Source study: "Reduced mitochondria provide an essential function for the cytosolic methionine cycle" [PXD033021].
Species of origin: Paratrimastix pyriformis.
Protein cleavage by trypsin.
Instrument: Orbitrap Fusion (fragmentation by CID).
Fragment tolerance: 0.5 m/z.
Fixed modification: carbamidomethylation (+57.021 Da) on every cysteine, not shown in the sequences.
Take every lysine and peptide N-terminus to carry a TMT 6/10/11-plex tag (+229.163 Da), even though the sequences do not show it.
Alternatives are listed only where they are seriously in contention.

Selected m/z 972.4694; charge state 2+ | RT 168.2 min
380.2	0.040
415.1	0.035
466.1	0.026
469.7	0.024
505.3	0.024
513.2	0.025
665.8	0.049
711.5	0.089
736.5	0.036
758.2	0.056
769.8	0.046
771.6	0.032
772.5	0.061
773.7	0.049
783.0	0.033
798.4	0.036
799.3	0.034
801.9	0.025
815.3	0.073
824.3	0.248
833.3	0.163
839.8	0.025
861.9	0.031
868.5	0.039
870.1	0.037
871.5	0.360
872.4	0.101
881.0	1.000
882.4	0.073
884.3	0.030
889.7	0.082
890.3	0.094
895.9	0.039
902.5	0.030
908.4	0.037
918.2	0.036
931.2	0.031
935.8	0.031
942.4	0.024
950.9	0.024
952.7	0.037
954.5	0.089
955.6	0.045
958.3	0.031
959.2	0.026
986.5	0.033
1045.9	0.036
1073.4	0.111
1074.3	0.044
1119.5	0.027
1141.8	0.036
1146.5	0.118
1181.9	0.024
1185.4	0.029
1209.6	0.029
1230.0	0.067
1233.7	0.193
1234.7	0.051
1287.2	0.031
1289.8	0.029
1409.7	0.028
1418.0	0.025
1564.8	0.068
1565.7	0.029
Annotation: y3 = 380.2, y6 = 711.5, b5 = 758.2, y7 = 798.4, b6 = 871.5, b6 isotope = 872.4, b7 = 986.5, y9 = 1073.4, y9 isotope = 1074.3, b8 = 1146.5, b9 = 1233.7, b9 isotope = 1234.7, b12 = 1564.8, b12 isotope = 1565.7
Assignment: LGDQDIDCSPSFTLF
How sure: almost certain, 99%
Could also be: none close
Formula: C83[13C]4H131N18[15N]O29S | Explained intensity: 29% | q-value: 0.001 | From protein: Dynein heavy chain, cytoplasmic (PAPYR_1884, A0ABQ8UVI2)